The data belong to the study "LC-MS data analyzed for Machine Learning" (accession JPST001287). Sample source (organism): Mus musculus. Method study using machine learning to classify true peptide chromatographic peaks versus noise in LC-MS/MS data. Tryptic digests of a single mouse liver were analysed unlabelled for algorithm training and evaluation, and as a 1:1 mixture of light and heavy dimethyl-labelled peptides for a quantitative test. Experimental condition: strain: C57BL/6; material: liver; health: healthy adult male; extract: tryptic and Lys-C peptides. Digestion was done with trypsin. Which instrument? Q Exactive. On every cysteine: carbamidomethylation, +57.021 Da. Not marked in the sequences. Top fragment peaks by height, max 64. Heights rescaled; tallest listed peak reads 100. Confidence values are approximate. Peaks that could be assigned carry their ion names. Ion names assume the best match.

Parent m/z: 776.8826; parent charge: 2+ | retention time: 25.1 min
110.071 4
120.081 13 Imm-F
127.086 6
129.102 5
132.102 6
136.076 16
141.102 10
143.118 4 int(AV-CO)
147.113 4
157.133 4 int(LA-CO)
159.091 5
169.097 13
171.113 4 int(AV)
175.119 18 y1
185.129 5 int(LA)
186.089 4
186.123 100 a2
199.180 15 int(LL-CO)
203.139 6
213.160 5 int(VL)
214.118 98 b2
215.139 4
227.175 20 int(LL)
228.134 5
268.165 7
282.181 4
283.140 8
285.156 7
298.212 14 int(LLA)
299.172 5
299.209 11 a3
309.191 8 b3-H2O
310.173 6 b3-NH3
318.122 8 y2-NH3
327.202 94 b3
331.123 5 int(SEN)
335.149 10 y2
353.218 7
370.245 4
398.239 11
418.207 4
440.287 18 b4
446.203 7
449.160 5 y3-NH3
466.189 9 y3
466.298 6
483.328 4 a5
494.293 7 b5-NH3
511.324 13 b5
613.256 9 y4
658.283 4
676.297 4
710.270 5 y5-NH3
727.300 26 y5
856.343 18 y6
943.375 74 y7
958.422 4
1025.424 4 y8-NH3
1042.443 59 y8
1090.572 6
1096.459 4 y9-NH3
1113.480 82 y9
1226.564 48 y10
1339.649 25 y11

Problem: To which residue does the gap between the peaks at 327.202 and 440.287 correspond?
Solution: Gap: 113.085 | Match: leucine or isoleucine (L/I) | Residue mass: 113.084

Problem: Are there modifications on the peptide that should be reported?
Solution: No modification to report.

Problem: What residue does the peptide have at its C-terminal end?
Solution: It is arginine (R).

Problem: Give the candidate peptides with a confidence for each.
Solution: NVLLAVSENFMCR [0.99]

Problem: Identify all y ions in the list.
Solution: y1, y2, y3, y4, y5, y6, y7, y8, y9, y10 and y11.

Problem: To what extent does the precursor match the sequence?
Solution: Computed m/z 776.8842, giving -2.0 ppm error.

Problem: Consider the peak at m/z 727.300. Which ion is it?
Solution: m/z 727.300, ion y5, the last 5 residues (NFMCR), charge 1+.

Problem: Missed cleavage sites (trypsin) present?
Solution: No site was missed.